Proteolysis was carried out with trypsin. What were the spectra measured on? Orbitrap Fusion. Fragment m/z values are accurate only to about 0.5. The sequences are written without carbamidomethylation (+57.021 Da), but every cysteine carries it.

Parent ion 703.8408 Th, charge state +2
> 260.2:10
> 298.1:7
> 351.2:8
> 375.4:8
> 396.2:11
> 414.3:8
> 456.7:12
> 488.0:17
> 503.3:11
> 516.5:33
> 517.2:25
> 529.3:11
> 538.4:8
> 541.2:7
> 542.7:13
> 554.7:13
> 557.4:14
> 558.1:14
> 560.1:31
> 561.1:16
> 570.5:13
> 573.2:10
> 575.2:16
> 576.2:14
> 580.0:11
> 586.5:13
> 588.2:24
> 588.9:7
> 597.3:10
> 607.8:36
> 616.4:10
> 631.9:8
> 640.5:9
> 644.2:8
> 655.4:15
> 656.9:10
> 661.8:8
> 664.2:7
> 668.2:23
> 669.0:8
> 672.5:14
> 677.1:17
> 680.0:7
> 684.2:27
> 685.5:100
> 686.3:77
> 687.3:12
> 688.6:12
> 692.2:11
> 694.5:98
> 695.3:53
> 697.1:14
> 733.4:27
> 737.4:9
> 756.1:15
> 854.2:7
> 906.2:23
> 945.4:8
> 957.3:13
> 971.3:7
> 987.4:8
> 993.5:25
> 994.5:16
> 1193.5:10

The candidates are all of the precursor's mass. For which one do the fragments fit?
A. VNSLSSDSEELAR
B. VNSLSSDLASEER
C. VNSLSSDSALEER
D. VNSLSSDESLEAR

Option D. Tally of matched b and y ions: 7 for A, 6 for B, 6 for C and 9 for D.

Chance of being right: 0.99
Peak assignments:
y4	488.0
y5	575.2
y8	906.2
y9	993.5
y11	1193.5
y11(2+)	597.3
b4	414.3
b6	588.2
y5-NH3	558.1
b4-H2O	396.2
precursor-H2O(2+)	694.5
y9 isotope	994.5